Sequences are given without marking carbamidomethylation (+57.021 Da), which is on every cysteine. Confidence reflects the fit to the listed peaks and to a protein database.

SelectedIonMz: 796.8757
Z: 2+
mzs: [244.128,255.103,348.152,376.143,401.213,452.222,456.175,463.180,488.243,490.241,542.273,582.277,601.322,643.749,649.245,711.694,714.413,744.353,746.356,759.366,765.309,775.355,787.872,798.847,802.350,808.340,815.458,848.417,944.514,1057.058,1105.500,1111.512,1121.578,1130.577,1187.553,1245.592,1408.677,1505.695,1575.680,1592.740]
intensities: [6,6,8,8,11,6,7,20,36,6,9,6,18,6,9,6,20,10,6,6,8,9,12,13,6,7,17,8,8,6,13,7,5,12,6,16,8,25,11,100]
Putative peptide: SPYDGEETLLSPER (almost certain)
PTMs: none
Molecular formula: C68H105N17O27
Calculated mass: 1591.7366 Da
Matched intensity: 65%
Source protein: Queuine tRNA-ribosyltransferase catalytic subunit 1 (Qtrt1, Q9JMA2)
Taxon: Mus musculus
Measured neutral mass: 1591.737 Da
Fragment annotation: 348.15 = b3+ | 401.21 = y3+ | 463.18 = b4+ | 488.24 = y4+ | 601.32 = y5+ | 649.25 = b6+ | 714.41 = y6+ | 744.35 = y13-H2O++ | 787.87 = precursor-H2O++ | 815.46 = y7+ | 1105.50 = b10+ | 1130.58 = y10+ | 1245.59 = y11+ | 1505.70 = y13+ | 1592.74 = precursor+

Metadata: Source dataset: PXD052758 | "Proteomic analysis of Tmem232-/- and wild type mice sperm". Source species: Mus musculus. Digestion enzyme: trypsin. Acquired on timsTOF Pro. Processing: isotope clusters collapsed and converted to charge 1; other peaks left as measured.